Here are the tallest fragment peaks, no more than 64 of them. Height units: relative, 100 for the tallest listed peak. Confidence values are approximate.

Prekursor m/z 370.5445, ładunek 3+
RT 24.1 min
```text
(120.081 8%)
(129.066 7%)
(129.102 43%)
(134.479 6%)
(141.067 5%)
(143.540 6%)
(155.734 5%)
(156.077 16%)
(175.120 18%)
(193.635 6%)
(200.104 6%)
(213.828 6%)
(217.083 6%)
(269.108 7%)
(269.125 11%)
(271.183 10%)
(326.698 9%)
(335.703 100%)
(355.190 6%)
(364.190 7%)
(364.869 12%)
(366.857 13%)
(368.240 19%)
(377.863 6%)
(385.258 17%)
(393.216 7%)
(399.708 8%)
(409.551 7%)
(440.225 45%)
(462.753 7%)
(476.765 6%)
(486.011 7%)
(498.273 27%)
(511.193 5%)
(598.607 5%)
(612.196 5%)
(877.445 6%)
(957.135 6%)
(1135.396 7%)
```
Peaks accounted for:
y1: 175.120
y3: 385.258
y4^2: 271.183
y5^2: 335.703
y6^2: 393.216
b4: 440.225
y5-18^2: 326.698
y7-17^2: 462.753
y8-17^2: 498.273
precursor-17^3: 364.869
Peptide call: PARDERPLR (confidence 0.99)
PTMs: none | Formula: C46H80N18O14 | Calculated mass: 1108.6101 Da | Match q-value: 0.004 | Protein match: Eukaryotic translation initiation factor 3 subunit A (LOC113502878, A0A7E5WI27) | Location: 964-972 | Peptide ends: one end was not made by the enzyme | Order taken from the database: P1-R3, P7-L8

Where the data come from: Sample organism: Trichoplusia ni. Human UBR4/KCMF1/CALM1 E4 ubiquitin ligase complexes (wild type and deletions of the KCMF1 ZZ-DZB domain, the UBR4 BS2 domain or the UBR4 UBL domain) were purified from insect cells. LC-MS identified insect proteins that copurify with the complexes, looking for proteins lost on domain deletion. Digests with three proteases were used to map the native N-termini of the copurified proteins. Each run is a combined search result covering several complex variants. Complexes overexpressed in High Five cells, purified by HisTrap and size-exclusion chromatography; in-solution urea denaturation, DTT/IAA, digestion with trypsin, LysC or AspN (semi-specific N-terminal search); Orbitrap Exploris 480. Sample conditions: strain: High Five cells; material: purified recombinant human UBR4/KCMF1/CALM1 complex with copurified insect proteins; extract: HisTrap affinity and size-exclusion purification. Cleaved with Asp-N. Acquisition: HCD on Orbitrap Exploris 480.